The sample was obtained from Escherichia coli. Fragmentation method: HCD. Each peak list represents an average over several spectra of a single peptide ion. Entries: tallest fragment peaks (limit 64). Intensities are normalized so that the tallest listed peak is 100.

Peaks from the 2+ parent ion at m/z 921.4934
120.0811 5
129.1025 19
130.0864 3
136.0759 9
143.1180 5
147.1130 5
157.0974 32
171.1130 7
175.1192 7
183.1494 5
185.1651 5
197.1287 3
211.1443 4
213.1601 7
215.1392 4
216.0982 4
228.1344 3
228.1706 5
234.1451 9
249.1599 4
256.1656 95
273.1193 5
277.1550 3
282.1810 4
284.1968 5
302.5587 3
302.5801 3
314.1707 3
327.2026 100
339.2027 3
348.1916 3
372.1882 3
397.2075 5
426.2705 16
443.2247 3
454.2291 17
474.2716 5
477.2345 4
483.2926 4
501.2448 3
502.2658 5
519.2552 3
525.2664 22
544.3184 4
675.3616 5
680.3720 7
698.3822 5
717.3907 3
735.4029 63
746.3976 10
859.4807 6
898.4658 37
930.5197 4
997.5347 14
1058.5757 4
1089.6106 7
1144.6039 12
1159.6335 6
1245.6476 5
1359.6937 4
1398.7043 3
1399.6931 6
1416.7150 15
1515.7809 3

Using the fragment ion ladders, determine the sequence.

Since the precursor at m/z 921.4934 has charge 2+, its neutral mass is 1840.972 Da.

From the C-terminus, the y series, with water plus one proton (19.018) as its origin:
y1 147.1130: +128.0952 = K
y2 234.1451: +87.0321 = S
y3 397.2075: +163.0624 = Y
y4 454.2291: +57.0216 = G
y5 525.2664: +71.0373 = A
y7 735.4029: +210.1365 = possibly L/I + P
y8 898.4658: +163.0629 = Y
y9 997.5347: +99.0689 = V
y10 1144.6039: +147.0692 = F
y11 1245.6476: +101.0437 = T
y12 1359.6937: +114.0461 = N
y13 1416.7150: +57.0213 = G
y14 1515.7809: +99.0659 = V
What remains between the final y ion and the whole peptide (MH+)? 326.20 = a gap of unknown composition

b series (read from the N-terminus; start 1.007, a proton):
b? 157.0974: +156.0901 = possibly R, or G + V
b? 256.1656: +99.0682 = V
b? 327.2026: +71.0370 = A
b? 426.2705: +99.0679 = V
b? 483.2926: +57.0221 = G
b? 698.3822: +215.0896 = possibly N + T, or Q + S

These steps get as far as <156.0901>VAVGNTFVY<210.1365>AGYSK, leaving the gaps open.

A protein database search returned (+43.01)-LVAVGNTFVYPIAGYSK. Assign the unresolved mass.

The gap of 156.0901 is (+43.01)-L, calculated 156.090.
The gap of 210.1365 is PI, calculated 210.137.
Total: 1840.972 Da calculated, 1840.972 Da from the precursor.

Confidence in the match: 99%
Ions assigned:
147.1130 → y1
234.1451 → y2
397.2075 → y3
454.2291 → y4
525.2664 → y5
735.4029 → y7
898.4658 → y8
997.5347 → y9
1144.6039 → y10
1245.6476 → y11
1359.6937 → y12
1416.7150 → y13
1515.7809 → y14
157.0974 → b1
256.1656 → b2
327.2026 → b3
426.2705 → b4
483.2926 → b5
698.3822 → b7
130.0864 → y1-NH3
717.3907 → y7-H2O
1398.7043 → y13-H2O
1399.6931 → y13-NH3
129.1025 → a1
228.1706 → a2
143.1180 → int. VA-CO
171.1130 → int. VA
183.1494 → int. PI-CO
211.1443 → int. PI
216.0982 → int. NT
228.1344 → int. AVG
273.1193 → int. GNT
282.1810 → int. PIA
339.2027 → int. PIAG
348.1916 → int. TFV
372.1882 → int. VGNT
502.2658 → int. PIAGY
120.0811 → imm(F)
136.0759 → imm(Y)